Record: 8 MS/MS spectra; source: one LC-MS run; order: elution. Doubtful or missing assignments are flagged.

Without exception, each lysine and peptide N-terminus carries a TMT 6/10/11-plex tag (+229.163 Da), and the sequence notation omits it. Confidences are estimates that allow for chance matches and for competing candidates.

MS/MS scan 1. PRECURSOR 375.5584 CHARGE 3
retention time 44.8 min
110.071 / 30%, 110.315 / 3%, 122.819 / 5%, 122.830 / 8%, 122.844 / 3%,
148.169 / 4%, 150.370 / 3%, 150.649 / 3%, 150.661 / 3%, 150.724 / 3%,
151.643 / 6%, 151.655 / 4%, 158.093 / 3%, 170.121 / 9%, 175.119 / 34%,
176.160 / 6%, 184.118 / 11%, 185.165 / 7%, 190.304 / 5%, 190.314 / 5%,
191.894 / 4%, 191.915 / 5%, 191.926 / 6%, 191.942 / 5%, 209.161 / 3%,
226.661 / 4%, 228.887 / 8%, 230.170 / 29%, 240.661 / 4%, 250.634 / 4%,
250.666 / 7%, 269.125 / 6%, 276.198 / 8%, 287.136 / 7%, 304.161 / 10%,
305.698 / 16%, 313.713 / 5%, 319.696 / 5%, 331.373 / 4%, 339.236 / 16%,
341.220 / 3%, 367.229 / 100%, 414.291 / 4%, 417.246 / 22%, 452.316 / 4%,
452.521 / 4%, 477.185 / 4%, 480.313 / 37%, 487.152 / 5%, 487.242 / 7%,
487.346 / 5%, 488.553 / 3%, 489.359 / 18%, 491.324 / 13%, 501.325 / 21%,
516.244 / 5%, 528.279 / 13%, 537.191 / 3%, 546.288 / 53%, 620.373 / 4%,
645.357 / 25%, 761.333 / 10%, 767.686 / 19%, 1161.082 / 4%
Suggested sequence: HIVELER
Probability correct: 90%
Not ruled out: none close
Annotated peaks: 110.071 = imm H; 158.093 = y1-NH3; 175.119 = y1; 184.118 = b1 2+; 230.170 = whole tag; 240.661 = b2 2+; 287.136 = y2-NH3; 304.161 = y2; 339.236 = a1; 367.229 = b1; 417.246 = y3; 452.316 = a2; 480.313 = b2; 528.279 = y4-H2O; 546.288 = y4; 645.357 = y5

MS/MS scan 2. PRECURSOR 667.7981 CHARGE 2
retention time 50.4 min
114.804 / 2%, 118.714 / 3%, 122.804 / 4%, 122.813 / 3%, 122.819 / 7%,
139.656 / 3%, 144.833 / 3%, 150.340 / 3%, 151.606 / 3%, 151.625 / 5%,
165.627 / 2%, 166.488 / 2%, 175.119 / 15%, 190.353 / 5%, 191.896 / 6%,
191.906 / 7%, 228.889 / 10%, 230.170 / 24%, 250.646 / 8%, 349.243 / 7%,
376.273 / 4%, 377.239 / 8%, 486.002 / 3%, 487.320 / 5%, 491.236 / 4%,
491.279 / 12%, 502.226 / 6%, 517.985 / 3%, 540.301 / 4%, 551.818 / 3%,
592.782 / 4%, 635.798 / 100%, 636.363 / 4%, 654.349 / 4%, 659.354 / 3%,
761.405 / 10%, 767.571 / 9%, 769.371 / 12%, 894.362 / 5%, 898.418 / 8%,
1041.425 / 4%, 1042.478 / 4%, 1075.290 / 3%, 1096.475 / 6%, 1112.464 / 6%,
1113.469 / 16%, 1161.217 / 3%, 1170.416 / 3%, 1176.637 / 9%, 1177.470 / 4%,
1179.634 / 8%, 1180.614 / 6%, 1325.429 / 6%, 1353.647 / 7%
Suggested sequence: FYNDEM(ox)DR
Probability correct: 85%
Not ruled out: none close
Annotated peaks: 175.119 = y1; 230.170 = whole tag; 349.243 = a1; 377.239 = b1; 502.226 = y4-CH4SO; 540.301 = b2; 635.798 = p-CH4SO 2+; 654.349 = b3; 769.371 = b4; 894.362 = y7-CH4SO; 898.418 = b5; 1096.475 = b7-CH4SO

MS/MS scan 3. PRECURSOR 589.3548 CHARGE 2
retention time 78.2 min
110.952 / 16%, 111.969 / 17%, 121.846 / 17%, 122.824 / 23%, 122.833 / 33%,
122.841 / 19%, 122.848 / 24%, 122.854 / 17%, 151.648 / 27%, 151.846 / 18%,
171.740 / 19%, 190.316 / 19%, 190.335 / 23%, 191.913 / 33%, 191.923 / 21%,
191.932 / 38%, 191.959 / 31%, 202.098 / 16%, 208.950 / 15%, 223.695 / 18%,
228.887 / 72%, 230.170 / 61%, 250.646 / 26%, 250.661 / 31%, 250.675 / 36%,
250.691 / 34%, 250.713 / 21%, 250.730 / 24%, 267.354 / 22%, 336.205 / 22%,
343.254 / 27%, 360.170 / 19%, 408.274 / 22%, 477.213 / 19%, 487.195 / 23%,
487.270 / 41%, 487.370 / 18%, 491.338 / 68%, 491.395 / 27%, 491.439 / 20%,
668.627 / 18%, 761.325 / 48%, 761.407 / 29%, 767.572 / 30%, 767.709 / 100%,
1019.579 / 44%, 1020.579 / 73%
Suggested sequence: no confident match

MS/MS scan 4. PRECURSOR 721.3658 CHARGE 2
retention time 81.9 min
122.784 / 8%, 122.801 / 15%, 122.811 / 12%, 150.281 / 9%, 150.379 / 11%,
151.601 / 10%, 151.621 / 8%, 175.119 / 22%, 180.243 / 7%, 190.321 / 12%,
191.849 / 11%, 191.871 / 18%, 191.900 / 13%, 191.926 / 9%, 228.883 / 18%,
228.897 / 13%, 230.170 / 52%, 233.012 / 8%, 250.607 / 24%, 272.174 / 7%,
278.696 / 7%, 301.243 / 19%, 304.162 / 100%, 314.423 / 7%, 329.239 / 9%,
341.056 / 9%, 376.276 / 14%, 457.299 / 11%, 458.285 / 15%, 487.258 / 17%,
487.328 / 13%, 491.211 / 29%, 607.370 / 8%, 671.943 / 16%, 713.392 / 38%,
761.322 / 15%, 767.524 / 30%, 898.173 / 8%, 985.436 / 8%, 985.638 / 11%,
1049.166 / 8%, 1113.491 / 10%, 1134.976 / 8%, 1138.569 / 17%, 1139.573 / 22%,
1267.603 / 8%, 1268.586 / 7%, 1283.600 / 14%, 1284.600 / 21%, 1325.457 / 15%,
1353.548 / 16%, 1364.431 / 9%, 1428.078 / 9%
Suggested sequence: VQQFGSFDER
Probability correct: 45%
Not ruled out: none close
Annotated peaks: 175.119 = y1; 230.170 = whole tag; 301.243 = a1; 304.162 = y2; 329.239 = b1; 457.299 = b2; 985.436 = y8; 1113.491 = y9; 1138.569 = b8; 1139.573 = b8 M+1; 1267.603 = b9

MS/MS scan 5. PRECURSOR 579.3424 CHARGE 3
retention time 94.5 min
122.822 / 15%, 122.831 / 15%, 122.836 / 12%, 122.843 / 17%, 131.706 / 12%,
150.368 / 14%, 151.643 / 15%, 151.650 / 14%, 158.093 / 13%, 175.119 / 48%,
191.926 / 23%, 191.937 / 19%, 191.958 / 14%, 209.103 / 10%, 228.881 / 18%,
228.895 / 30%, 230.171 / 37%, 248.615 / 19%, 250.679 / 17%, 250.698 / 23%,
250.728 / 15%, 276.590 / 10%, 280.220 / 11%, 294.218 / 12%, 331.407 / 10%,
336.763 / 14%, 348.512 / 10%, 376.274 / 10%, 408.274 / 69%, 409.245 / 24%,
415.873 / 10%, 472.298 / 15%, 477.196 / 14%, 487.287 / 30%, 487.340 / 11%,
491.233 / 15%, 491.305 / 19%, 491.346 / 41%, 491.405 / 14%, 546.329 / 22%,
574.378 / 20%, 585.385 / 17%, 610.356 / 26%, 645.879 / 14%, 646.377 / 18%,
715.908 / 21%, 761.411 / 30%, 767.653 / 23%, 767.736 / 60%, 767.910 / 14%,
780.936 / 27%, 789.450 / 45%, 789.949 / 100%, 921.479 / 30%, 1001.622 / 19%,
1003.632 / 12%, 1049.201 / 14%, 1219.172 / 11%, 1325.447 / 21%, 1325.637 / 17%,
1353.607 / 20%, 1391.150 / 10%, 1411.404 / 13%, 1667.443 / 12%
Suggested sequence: KLDFEQAASLR
Probability correct: 75%
Not ruled out: none close
Annotated peaks: 158.093 = y1-NH3; 175.119 = y1; 230.171 = whole tag; 294.218 = b1 2+; 408.274 = b3 2+; 546.329 = b5 2+; 610.356 = b6 2+; 645.879 = b7 2+; 646.377 = b7 2+ M+1; 715.908 = b9-H2O 2+; 921.479 = y8

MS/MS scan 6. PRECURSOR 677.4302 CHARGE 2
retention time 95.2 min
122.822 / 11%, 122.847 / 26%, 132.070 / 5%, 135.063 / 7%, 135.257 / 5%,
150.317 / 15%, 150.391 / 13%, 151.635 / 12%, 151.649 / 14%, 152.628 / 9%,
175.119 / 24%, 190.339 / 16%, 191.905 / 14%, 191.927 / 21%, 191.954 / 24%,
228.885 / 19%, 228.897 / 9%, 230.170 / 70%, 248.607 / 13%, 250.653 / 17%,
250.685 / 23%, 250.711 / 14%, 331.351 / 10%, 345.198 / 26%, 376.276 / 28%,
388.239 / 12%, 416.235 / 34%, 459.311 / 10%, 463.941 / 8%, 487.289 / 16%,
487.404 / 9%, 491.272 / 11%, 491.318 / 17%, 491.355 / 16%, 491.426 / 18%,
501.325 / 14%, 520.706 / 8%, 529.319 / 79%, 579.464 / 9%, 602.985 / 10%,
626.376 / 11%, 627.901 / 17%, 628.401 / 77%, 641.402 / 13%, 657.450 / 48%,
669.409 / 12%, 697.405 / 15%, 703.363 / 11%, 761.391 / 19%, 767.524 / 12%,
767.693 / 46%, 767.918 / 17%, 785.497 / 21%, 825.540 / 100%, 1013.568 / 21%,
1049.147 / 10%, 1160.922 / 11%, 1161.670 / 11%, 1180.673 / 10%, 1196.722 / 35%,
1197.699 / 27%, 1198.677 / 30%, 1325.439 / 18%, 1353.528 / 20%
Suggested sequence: DALPAPALK
Probability correct: 70%
Not ruled out: none close
Annotated peaks: 230.170 = whole tag; 345.198 = b1; 376.276 = y1; 388.239 = a2; 416.235 = b2; 501.325 = a3; 529.319 = b3; 626.376 = b4; 657.450 = y4; 697.405 = b5; 825.540 = y6

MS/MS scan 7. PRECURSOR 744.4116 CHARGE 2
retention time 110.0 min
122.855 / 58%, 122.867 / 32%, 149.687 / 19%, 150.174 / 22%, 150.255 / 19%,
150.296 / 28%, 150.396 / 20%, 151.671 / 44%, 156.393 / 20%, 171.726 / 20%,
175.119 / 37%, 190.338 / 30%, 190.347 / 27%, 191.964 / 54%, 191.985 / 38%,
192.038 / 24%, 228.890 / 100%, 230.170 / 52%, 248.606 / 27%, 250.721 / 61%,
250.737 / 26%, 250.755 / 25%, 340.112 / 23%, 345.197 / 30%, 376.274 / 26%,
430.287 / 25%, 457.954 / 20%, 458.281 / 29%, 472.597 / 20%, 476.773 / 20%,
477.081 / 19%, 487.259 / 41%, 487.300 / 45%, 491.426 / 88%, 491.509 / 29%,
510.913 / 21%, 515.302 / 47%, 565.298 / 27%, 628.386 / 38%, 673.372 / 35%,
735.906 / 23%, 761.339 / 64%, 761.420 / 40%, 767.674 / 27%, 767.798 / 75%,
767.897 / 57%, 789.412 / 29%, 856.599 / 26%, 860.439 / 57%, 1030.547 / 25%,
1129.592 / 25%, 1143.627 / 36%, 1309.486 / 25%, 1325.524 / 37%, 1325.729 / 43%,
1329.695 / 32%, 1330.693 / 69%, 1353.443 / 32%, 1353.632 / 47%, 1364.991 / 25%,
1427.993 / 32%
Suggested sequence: DLGIAGGMNALAR
Probability correct: 90%
Not ruled out: none close
Annotated peaks: 175.119 = y1; 230.170 = whole tag; 345.197 = b1; 430.287 = a2; 458.281 = b2; 515.302 = b3; 628.386 = b4; 735.906 = p-NH3 2+; 860.439 = y9; 1030.547 = y11; 1129.592 = b10; 1143.627 = y12

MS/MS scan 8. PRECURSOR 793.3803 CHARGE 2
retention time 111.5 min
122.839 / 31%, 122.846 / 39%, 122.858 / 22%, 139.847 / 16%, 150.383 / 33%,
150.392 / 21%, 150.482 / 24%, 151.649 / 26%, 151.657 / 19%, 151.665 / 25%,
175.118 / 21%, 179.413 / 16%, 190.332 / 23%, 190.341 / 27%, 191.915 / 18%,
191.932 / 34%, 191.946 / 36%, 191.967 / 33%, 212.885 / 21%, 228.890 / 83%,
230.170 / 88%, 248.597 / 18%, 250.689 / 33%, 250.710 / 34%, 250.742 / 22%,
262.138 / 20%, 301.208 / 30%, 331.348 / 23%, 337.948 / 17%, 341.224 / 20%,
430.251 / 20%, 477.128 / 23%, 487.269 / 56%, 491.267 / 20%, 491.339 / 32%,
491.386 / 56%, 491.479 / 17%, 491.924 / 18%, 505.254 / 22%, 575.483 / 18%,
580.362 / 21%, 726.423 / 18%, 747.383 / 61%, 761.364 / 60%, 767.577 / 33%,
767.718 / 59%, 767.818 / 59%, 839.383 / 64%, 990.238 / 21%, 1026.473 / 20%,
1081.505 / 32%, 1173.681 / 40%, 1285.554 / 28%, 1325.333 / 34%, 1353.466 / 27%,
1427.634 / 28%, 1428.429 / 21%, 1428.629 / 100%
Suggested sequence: AEMYDLEQAMR
Probability correct: 65%
Not ruled out: none close
Annotated peaks: 175.118 = y1; 230.170 = whole tag; 301.208 = b1; 430.251 = b2; 505.254 = y4; 747.383 = y6; 839.383 = b5; 1081.505 = b7; 1285.554 = y10

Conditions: In terms of species, the sample is from Lacticaseibacillus rhamnosus. Conditions of this sample: strain: BS-Pro-8 (KCTC 15876BP); material: bacterial vesicles (extracellular vesicles and cell-derived vesicles, pooled); method: TMT 6-plex, nano-LC C18, Orbitrap Exploris 480; tmt channels: extracellular vesicles and cell-derived vesicles. Enzymatic digestion was performed using trypsin. Fragmentation = HCD.